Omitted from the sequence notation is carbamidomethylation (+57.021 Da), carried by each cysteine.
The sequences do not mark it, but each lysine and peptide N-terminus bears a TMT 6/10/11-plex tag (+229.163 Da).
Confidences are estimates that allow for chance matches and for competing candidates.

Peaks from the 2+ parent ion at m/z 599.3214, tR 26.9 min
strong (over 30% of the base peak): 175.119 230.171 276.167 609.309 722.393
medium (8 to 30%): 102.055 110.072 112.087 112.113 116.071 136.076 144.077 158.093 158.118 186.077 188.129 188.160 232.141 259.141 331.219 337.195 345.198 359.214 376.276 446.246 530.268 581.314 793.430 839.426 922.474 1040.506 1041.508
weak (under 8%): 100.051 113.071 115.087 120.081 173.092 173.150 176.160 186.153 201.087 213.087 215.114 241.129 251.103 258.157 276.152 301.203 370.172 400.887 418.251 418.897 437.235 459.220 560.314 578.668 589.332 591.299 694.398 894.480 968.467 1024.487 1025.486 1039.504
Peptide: ESYLAETR
Confidence in the match: confident, 99%
Modifications: only the fixed ones | Precursor mass error: +3.5 ppm | Bond coverage: 7 of 7 | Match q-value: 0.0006 | From protein: Myopalladin (Mypn, Q5DTJ9) | Position in protein: 18-25 | Order taken from the database: none
Explained peaks: y1 (175.119); y2 (276.167); y5 (589.332); y7 (839.426); b1 (359.214); b2 (446.246); b3 (609.309); b4 (722.393); b5 (793.430); b6 (922.474); y1-NH3 (158.093); y2-H2O (258.157); y2-NH3 (259.141); y4-NH3 (459.220); b3-H2O (591.299); a1 (331.219); a2 (418.251); a3 (581.314); a4 (694.398); a6 (894.480); AE-CO internal (173.092); AE internal (201.087); SY internal (251.103); imm E (102.055); imm R-NH3 (112.087); imm Y (136.076); intact tag (230.171)

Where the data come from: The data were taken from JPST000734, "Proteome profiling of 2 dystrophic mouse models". Sample from Mus musculus. Experimental condition: strain: C57BL/6 background; material: tibialis anterior muscle; health: mixed: healthy and Duchenne muscular dystrophy models; time: 80 weeks of age; multiplexed genotypes: wild type, mdx, mdx52 (3 mice each); fraction: IEF fraction 44. Proteins were subjected to digestion with trypsin. Fragmentation by HCD; spectra measured on Q Exactive.